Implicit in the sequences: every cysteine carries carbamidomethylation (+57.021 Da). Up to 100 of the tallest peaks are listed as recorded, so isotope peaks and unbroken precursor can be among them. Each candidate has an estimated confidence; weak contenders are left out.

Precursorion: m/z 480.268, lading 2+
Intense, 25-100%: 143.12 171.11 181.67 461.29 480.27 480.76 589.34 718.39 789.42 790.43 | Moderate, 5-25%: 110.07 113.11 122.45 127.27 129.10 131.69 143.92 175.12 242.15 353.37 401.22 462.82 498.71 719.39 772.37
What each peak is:
y1 +R: 175.12
y4 +TGK: 461.29
y5 +Q: 589.34
y6 +E: 718.39
y7 +A: 789.42
b2 +GL: 171.11
b3 +A: 242.15
a2: 143.12
prec(2+): 480.27
prec(2+) iso1: 480.76
y6 iso1: 719.39
y7 iso1: 790.43
Proposed peptide: GLAEQTGKR 0.99
PTMs: none
Elemental formula: C39H70N14O14
Theoretical neutral mass: 958.5196 Da
Cleavages seen: 5 of 8
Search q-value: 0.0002
Source protein: GDSL-like esterase Rv1075c (Rv1075c, O53423)
Residues: 101-109
Species: Mycobacterium tuberculosis
Neutral mass: 958.521 Da

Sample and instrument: Biological source: Mycobacterium tuberculosis H37Rv. The protease here was trypsin. Which instrument? Orbitrap Eclipse.